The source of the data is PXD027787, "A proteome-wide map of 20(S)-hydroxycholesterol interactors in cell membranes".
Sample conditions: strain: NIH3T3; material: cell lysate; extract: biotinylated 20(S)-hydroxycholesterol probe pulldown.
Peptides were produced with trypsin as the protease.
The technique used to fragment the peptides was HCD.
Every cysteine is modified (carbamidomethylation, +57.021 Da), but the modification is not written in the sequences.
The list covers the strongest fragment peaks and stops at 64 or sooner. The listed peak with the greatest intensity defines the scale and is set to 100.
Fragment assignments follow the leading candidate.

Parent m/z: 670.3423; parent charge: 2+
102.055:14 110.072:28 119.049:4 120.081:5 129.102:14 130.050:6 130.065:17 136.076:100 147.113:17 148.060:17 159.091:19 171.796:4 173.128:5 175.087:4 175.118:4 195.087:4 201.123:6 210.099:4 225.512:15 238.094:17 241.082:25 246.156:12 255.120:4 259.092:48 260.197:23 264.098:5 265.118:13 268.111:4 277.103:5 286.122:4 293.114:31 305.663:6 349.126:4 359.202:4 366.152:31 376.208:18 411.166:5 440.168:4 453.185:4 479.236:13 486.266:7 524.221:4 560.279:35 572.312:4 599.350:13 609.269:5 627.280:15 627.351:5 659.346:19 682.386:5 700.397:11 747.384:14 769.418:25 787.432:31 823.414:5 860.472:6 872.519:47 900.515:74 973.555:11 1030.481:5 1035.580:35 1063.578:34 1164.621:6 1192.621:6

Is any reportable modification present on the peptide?
No modifications to list.

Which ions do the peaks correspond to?
148.06 = y_1 | 277.10 = y_2 | 440.17 = y_3 | 486.27 = b_4 | 599.35 = b_5 | 700.40 = b_6 | 787.43 = b_7 | 900.52 = b_8 | 1063.58 = b_9 | 1192.62 = b_10 | 130.05 = y_1-H2O | 259.09 = y_2-H2O | 682.39 = b_6-H2O | 769.42 = b_7-H2O | 359.20 = a_3 | 872.52 = a_8 | 1035.58 = a_9 | 1164.62 = a_10 | 102.06 = imm(E) | 136.08 = imm(Y)

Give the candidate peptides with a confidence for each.
RTEVLTSLYEE
ID confidence: 99%

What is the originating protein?
Alpha-2-macroglobulin (A2M, Q7SIH1, Bos taurus), residues 1200 to 1210.

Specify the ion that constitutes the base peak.
m/z: 136.076 | Ion: imm(Y) | Description: the immonium ion of tyrosine